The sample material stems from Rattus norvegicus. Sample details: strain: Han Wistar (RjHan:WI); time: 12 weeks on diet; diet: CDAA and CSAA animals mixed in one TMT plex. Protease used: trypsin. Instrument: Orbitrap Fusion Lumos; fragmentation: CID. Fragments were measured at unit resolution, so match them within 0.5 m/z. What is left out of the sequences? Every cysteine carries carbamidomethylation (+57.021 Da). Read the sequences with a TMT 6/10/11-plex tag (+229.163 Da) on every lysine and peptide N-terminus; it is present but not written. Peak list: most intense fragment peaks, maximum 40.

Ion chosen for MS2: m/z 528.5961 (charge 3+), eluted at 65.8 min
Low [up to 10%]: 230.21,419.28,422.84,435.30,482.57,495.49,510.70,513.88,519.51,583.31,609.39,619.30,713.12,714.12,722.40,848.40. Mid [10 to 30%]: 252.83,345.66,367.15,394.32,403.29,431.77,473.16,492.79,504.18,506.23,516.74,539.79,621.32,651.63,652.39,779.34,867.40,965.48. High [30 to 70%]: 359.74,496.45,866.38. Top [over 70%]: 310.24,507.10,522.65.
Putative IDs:
* HHDVSGTDSPFR | 99%
Matched intensity: 62%
From protein: Urocanate hydratase (Uroc1, D3ZIC2)
Location: 545-556
Organism: Rattus norvegicus
Fragment assignments: y3 = 419.28; y4 = 506.23; y5 = 621.32; y6 = 722.40; y7 = 779.34; y8 = 866.38; y9 = 965.48; y11(2+) = 609.39; b1 = 367.15; b2 = 504.18; b2(2+) = 252.83; b3 = 619.30; b3(2+) = 310.24; b4(2+) = 359.74; b5(2+) = 403.29; b6(2+) = 431.77; b8(2+) = 539.79; b9(2+) = 583.31; y8-H2O = 848.40; b6-H2O(2+) = 422.84; b7-H2O(2+) = 473.16; precursor-H2O(3+) = 522.65; y8 isotope = 867.40